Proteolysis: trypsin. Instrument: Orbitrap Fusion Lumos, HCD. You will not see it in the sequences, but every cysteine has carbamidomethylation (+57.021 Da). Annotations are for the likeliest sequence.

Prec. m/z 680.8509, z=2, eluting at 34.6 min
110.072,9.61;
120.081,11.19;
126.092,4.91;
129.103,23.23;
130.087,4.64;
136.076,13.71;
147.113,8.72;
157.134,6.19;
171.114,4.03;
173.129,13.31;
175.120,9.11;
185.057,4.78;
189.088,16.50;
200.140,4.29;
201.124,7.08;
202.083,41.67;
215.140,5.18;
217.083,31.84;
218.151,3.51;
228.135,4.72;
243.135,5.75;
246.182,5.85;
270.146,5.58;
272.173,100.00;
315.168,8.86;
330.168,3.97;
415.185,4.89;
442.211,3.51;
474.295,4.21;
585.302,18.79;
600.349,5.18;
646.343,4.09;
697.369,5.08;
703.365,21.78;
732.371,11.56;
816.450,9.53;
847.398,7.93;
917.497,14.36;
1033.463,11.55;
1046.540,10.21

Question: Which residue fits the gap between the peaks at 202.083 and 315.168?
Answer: The spacing comes out at 113.085. That corresponds to leucine or isoleucine (L/I), residue mass 113.084.

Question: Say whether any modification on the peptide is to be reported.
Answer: No.

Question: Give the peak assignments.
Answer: y1-H2O 129.103, y1-NH3 130.087, y1 147.113, b2-NH3 185.057, b2 202.083, internal LGG 228.135, y2 246.182, b3 315.168, y4 474.295, y6 646.343, y7 703.365, y8 816.450, y9 917.497, y10 1046.540

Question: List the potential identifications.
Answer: SNIETLGGDVEVK (prob. 99%)

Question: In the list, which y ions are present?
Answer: y1, y2, y4, y6, y7, y8, y9 and y10.